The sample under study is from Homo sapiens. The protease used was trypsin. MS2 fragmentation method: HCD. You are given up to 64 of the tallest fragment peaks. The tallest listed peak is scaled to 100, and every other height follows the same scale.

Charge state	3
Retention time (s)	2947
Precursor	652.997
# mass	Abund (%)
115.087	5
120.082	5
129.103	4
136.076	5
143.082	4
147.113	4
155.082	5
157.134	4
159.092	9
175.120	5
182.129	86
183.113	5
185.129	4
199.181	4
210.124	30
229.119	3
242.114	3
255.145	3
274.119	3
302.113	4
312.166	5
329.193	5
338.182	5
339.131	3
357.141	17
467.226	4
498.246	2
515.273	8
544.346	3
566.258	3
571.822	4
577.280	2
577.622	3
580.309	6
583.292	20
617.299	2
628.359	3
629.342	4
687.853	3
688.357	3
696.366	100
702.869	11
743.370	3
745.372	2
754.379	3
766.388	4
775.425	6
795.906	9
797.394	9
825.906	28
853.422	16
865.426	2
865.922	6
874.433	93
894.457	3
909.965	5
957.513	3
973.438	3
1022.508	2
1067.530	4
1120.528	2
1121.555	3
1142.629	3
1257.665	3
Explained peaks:
175.12 → y(1)
329.19 → y(3)
515.27 → y(4)
628.36 → y(5)
775.43 → y(6)
1067.53 → y(8)
696.37 → y(11)++
566.26 → b(6)
255.15 → y(2)-NH3
312.17 → y(3)-NH3
498.25 → y(4)-NH3
687.85 → y(11)-NH3++
865.43 → y(15)-NH3++
183.11 → a(2)
242.11 → internal-PGS
120.08 → immonium F
136.08 → immonium Y
159.09 → immonium W
688.36 → y(11)-NH3++ isotope
Proposed peptides: {"[Gln->pyro-Glu]-QVPGSNPARYEFLWGPR": "90%"}
Formula: C91H129N25O24; Matched intensity: 29%; Taxon: Homo sapiens; Precursor neutral mass: 1955.969 Da